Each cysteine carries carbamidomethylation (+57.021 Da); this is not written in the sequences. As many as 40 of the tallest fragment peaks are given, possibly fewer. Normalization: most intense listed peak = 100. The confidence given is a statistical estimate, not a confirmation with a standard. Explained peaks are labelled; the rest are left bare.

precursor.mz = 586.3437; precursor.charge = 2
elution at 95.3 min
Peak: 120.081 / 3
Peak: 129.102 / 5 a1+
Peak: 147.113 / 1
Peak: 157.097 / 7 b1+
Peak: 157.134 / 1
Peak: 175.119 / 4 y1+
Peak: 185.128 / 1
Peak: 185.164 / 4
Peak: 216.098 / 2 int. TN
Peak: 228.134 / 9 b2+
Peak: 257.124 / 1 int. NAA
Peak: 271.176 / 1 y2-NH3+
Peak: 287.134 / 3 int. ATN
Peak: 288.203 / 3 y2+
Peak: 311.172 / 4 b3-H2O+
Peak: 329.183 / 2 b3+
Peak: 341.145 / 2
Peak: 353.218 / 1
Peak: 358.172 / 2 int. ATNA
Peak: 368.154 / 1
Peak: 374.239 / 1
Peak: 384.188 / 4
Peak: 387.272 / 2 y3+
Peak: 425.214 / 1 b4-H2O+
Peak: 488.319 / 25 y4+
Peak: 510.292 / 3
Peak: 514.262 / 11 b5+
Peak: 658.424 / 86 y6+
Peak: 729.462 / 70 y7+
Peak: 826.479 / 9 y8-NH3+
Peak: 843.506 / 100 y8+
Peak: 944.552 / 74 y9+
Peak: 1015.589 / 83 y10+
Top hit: [Carbamyl]-LATNAAVTVLR
Assignment confidence: 90%
Modifications: carbamylation on the N-terminus
Precursor mass error: +0.7 ppm
Bonds covered: 9 of 10
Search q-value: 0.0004
Protein's organism: Homo sapiens

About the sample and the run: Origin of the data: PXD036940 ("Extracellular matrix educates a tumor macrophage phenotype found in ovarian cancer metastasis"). The sample was prepared from Homo sapiens. The sample: clinical group: ovarian cancer metastasis; extract: ECM enrichment, urea solubilization, trypsin digest. The proteins underwent trypsin digestion. Spectra were acquired on Q Exactive.